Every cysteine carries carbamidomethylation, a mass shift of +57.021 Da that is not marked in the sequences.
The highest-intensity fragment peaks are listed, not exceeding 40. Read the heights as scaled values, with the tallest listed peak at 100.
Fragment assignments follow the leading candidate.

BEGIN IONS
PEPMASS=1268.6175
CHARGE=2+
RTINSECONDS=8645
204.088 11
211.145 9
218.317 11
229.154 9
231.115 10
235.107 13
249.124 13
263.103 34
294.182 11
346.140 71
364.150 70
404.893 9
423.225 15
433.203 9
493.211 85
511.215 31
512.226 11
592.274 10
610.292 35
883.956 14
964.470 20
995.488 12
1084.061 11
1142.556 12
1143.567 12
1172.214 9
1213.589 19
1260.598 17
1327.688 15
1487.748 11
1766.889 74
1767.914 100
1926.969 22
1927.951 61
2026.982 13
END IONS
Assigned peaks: 294.182 -> y_2 +FK; 423.225 -> y_3 +E; 995.488 -> y_8; 1142.556 -> y_9 +F; 1213.589 -> y_10 +A; 1766.889 -> y_15; 883.956 -> y_15²⁺; 263.103 -> b_2 +DF; 364.150 -> b_3 +T; 511.215 -> b_4 +F; 610.292 -> b_5 +V; 346.140 -> b_3-H2O; 493.211 -> b_4-H2O; 592.274 -> b_5-H2O; 235.107 -> a_2; 231.115 -> internal FT-H2O; 249.124 -> internal FT; 1143.567 -> y_9 13C
Candidates, best first:
* DFTFVCPTEIIAFSDRVDEFK (0.99)
PTMs: only the fixed ones
Chemical formula: C116H170N26O36S
Calculated monoisotopic mass: 2535.1992 Da
Bond coverage: 10 of 20
From protein: thioredoxin-dependent peroxiredoxin (NEMVEDRAFT_v1g198315, A7RK73)
Residues: 45-65
Species: Nematostella vectensis
Order not shown by the fragments: D1-F2, P7-I11, S14-D18, F20-K21

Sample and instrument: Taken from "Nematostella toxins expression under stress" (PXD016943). Sample source (organism): Nematostella vectensis. Sample details: material: whole polyps (3 females pooled); strain: North Carolina population; treatment: control (20 °C, normal conditions). The protease here was trypsin. Fragment spectra were generated by HCD and measured on Q Exactive.